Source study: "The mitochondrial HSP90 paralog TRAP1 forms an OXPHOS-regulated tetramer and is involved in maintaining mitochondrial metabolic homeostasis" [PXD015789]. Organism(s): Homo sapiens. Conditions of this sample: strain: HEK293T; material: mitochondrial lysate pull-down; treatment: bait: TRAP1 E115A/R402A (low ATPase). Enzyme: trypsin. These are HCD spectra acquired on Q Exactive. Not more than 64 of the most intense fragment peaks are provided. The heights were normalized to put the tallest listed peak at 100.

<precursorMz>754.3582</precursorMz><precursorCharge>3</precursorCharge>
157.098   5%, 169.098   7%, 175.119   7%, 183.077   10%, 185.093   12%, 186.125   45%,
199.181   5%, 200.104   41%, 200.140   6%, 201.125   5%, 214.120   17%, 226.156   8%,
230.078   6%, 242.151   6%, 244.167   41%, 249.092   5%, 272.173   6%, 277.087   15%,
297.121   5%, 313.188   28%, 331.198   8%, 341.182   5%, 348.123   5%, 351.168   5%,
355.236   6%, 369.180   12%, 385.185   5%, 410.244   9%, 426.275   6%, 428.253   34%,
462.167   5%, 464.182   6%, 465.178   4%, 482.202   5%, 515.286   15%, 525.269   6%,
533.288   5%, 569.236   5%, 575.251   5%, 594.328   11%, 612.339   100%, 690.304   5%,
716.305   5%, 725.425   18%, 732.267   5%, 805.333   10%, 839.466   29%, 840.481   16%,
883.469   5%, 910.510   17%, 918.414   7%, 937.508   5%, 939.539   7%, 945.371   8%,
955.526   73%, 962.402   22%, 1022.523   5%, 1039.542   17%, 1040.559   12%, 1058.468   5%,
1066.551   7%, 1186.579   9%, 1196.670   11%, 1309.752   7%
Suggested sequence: NVGNNSFNDIM[Oxidation]EANLPSPSPK 99%
Modified residues: oxidation on M11; Molecular formula: C95H149N27O35S; Error: +4.3 ppm; Protein match: Arf-GAP with SH3 domain, ANK repeat and PH domain-containing protein 1 (ASAP1, Q9ULH1); Protein's organism: Homo sapiens; Measured neutral mass: 2260.053 Da; Order not shown by the fragments: N1-V2, G3-N4, N5-D9, P20-K21
Peaks accounted for: y6+ = 612.339, a2+ = 186.125, y2+ = 244.167, y4+ = 428.253, y8+ = 839.466, y3-H2O+ = 313.188, b9+ = 962.402, y7+ = 725.425, b2+ = 214.120, y10+ = 1039.542, y9+ = 910.510, internal M[Oxidation]E = 277.087, y5+ = 515.286, internal PSPS = 369.180, internal PS = 185.093, y6-H2O+ = 594.328, y4-H2O+ = 410.244, y11+ = 1186.579, b9-NH3+ = 945.371, y3+ = 331.198, y2-H2O+ = 226.156, internal ND = 230.078, internal SFND = 464.182, internal M[Oxidation]E-CO = 249.092, b10-NH3+ = 1058.468, b7-NH3+ = 716.305, b6-NH3+ = 569.236, y3-H2O++ = 157.098, internal M[Oxidation]EAN = 462.167, b4+ = 385.185, b5-NH3+ = 482.202, y10-NH3+ = 1022.523, internal M[Oxidation]EA = 348.123